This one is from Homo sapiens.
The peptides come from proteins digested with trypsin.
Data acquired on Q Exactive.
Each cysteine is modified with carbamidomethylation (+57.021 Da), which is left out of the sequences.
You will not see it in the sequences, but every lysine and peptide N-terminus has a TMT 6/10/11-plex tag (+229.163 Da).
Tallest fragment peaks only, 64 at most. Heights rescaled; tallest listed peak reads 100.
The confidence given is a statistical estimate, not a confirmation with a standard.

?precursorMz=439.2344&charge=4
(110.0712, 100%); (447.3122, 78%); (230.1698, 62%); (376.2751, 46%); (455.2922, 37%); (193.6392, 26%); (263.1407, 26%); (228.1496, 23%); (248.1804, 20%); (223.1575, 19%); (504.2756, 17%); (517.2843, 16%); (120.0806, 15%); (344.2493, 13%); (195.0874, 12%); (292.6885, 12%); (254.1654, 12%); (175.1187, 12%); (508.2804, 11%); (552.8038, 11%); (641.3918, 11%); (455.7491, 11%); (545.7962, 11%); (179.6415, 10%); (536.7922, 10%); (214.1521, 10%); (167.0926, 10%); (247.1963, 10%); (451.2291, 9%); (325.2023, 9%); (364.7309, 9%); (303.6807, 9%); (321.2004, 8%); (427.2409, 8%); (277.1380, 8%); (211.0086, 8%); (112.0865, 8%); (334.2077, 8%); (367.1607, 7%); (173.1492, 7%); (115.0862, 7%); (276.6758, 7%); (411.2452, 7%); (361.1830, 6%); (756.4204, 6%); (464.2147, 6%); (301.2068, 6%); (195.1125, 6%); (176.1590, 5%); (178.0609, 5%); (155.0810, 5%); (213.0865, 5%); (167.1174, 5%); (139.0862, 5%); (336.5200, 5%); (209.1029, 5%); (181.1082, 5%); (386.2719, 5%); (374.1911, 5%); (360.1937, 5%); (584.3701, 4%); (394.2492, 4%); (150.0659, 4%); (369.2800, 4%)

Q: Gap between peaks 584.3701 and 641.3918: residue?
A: Gap of 57.0217 observed, consistent with residue mass 57.0215 for glycine (G).

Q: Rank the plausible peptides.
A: RS(ph)PPPGPDGHAK
Confidence: 0.99

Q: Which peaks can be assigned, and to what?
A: Imm-H = 110.07 | y2 = 447.31 | whole tag = 230.17 | y1 = 376.28 | b2-H3PO4 = 455.29 | b1^2 = 193.64 | b2-H3PO4^2 = 228.15 | y8^2 = 504.28 | GH internal = 195.09 | y3^2 = 292.69 | b8-H3PO4^2 = 508.28 | y9^2 = 552.80 | y4 = 641.39 | y7^2 = 455.75 | b9-H3PO4^2 = 536.79 | GH-CO internal = 167.09 | b6^2 = 451.23 | b4-H3PO4^2 = 325.20 | y4^2 = 321.20 | y6^2 = 427.24 | b2^2 = 277.14 | Imm-R-NH3 = 112.09 | PGPD internal = 367.16 | b3-H3PO4^2 = 276.68 | y5 = 756.42 | PPGPD internal = 464.21 | PP internal = 195.11 | PG internal = 155.08 | PD internal = 213.09 | PP-CO internal = 167.12 | y8^3 = 336.52 | HA internal = 209.10 | HA-CO internal = 181.11 | b1 = 386.27 | b4^2 = 374.19 | y3 = 584.37

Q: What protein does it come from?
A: tRNA (guanine-N(7)-)-methyltransferase non-catalytic subunit WDR4 (WDR4, P57081), residues 390 to 401.

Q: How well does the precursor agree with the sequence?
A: The theoretical value, m/z 439.2342, yields a relative error of +0.4 ppm.